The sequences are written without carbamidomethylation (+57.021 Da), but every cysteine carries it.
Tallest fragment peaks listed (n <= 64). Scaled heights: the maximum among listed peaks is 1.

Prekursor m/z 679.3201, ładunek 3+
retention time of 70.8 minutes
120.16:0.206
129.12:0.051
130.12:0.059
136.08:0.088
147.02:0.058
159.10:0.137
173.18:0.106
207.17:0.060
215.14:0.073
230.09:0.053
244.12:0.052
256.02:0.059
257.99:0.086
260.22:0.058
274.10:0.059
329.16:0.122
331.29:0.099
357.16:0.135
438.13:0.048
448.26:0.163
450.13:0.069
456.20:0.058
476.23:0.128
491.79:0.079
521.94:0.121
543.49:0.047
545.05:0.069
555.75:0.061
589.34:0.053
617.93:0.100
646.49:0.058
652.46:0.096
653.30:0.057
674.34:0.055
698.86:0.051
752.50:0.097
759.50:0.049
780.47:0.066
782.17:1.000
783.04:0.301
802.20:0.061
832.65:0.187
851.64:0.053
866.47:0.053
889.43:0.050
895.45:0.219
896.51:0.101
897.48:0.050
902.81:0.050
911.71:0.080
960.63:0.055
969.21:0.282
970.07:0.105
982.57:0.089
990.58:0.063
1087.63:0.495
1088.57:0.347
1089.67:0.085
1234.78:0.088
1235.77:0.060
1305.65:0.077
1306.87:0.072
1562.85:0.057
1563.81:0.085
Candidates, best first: {"VN(deam)GTTPCAFPTHYEEALK": 0.98}
Mods: deamidation on N2 | Precursor mass error: +1.4 ppm | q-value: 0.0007 | Source protein: Melanoma-associated antigen B2 (MAGEB2, O15479) | Protein positions: 295-312 | Taxon: Homo sapiens | Precursor neutral mass: 2034.938 Da | Order not fixed by the main ion series: G3-T4, P6-C7
Labelled peaks: 120.16: immonium F, 129.12: y1-H2O, 130.12: y1-NH3, 136.08: immonium Y, 147.02: y1, 215.14: b2, 244.12: a3, 260.22: y2, 331.29: y3, 456.20: b5-H2O, 521.94: y13 3+, 589.34: y5, 617.93: y10 2+, 646.49: y17 3+, 752.50: y6, 782.17: y13 2+, 832.65: y14 2+, 889.43: y7, 911.71: y16 2+, 969.21: y17 2+, 990.58: y8, 1087.63: y9, 1088.57: y9 iso1, 1234.78: y10, 1235.77: y10 iso1, 1305.65: y11, 1562.85: y13

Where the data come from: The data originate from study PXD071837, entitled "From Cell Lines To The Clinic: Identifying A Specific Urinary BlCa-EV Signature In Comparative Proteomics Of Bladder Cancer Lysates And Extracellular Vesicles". The sample derives from Homo sapiens. The sample was digested using trypsin. Fragmentation by HCD; spectra measured on Orbitrap Eclipse. Fragment masses are of low resolution, good to about 0.5 m/z.